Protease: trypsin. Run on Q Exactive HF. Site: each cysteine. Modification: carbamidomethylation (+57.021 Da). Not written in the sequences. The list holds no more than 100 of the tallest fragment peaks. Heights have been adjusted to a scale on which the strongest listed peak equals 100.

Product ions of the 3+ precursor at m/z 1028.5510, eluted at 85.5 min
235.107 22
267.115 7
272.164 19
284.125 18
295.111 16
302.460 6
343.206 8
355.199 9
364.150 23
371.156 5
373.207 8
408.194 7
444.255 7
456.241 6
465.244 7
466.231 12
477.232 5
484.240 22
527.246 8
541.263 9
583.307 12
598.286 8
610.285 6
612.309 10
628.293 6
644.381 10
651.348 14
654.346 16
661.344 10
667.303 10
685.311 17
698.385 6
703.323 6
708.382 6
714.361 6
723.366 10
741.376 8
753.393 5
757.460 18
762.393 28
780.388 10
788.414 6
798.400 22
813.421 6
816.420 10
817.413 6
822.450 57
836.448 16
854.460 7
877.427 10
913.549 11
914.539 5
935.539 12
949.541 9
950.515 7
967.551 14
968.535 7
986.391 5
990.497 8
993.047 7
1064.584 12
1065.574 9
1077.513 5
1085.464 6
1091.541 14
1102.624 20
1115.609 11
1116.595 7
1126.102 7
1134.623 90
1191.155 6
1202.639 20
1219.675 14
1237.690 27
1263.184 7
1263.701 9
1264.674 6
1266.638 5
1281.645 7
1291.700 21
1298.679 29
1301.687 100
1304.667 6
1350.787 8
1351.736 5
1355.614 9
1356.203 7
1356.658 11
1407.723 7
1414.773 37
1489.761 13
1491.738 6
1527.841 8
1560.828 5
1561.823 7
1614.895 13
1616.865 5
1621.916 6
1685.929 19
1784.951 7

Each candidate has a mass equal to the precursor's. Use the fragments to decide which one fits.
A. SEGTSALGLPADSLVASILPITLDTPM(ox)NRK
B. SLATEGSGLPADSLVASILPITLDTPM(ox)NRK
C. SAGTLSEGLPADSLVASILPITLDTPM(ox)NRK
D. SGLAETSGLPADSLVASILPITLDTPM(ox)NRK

Choice B, SLATEGSGLPADSLVASILPITLDTPM(ox)NRK.

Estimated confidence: very strong, 99%
Ions assigned:
y5	661.344
y6	762.393
y7	877.427
y8	990.497
y9	1091.541
y11	1301.687
y11²⁺	651.348
y12	1414.773
y13	1527.841
y14	1614.895
y15	1685.929
y17²⁺	949.541
y18²⁺	993.047
y21²⁺	1134.623
y22²⁺	1191.155
y23²⁺	1219.675
y24²⁺	1263.184
y25²⁺	1291.700
y26²⁺	1356.203
b3	272.164
b4	373.207
b8	703.323
b9	816.420
y7-CH4SO	813.421
y11-CH4SO	1237.690
y15-CH4SO	1621.916
y21-CH4SO²⁺	1102.624
y21-NH3²⁺	1126.102
b4-H2O	355.199
b5-H2O	484.240
b6-H2O	541.263
b7-H2O	628.293
b8-H2O	685.311
b9-H2O	798.400
b14-H2O	1281.645
a9	788.414
int(PAD)	284.125
int(PADS)	371.156
int(PADSLV)	583.307